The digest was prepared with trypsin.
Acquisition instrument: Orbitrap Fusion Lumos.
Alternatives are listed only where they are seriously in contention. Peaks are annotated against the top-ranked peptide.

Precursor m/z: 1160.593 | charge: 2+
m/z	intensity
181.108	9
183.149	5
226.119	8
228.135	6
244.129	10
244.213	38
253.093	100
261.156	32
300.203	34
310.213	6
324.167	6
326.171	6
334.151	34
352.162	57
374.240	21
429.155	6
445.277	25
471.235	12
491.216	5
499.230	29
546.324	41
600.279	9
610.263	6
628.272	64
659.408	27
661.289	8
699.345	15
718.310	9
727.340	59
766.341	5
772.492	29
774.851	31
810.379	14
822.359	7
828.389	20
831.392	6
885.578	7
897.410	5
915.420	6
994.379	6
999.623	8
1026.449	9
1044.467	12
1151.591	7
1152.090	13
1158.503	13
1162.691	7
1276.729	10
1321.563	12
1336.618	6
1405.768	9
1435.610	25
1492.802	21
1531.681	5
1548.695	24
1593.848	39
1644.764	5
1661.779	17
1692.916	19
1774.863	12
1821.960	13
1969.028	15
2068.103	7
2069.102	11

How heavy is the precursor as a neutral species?
By the relation M = (m/z − 1.00728) × 2, M is 2319.171 Da.

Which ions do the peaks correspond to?
* 261.156 = y2 +NK
* 374.240 = y3 +L
* 445.277 = y4 +A
* 546.324 = y5 +T
* 659.408 = y6 +L
* 772.492 = y7 +L
* 885.578 = y8 +I
* 999.623 = y9 +N
* 1162.691 = y10 +Y
* 1276.729 = y11 +N
* 1405.768 = y12 +E
* 1492.802 = y13 +S
* 1593.848 = y14 +T
* 1692.916 = y15 +V
* 1821.960 = y16 +E
* 1969.028 = y17 +F
* 2068.103 = y18 +V
* 253.093 = b2 +HD
* 352.162 = b3 +V
* 499.230 = b4 +F
* 628.272 = b5 +E
* 727.340 = b6 +V
* 828.389 = b7 +T
* 915.420 = b8 +S
* 1044.467 = b9 +E
* 1158.503 = b10 +N
* 1321.563 = b11 +Y
* 661.289 = b11++
* 1435.610 = b12 +N
* 718.310 = b12++
* 1548.695 = b13 +I
* 774.851 = b13++
* 1661.779 = b14 +L
* 831.392 = b14++
* 1774.863 = b15 +L
* 244.129 = y2-NH3
* 334.151 = b3-H2O
* 610.263 = b5-H2O
* 810.379 = b7-H2O
* 897.410 = b8-H2O
* 1026.449 = b9-H2O
* 1531.681 = b13-NH3
* 766.341 = b13-NH3++
* 1644.764 = b14-NH3
* 324.167 = a3
* 471.235 = a4
* 600.279 = a5
* 699.345 = a6
* 1151.591 = precursor-H2O++
* 1152.090 = precursor-NH3++
* 228.135 = NI internal
* 491.216 = DVFE internal
* 2069.102 = y18 iso1

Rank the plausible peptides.
HDVFEVTSENYNILLTALNK - almost certain

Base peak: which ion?
mz=253.093; ion=b2; description=the first 2 residues (HD), charge 1+

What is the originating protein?
AP complex subunit beta (EHI_023600, A0A8U0WPZ3), residues 193 to 212.

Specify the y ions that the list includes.
y2, y3, y4, y5, y6, y7, y8, y9, y10, y11, y12, y13, y14, y15, y16, y17 and y18.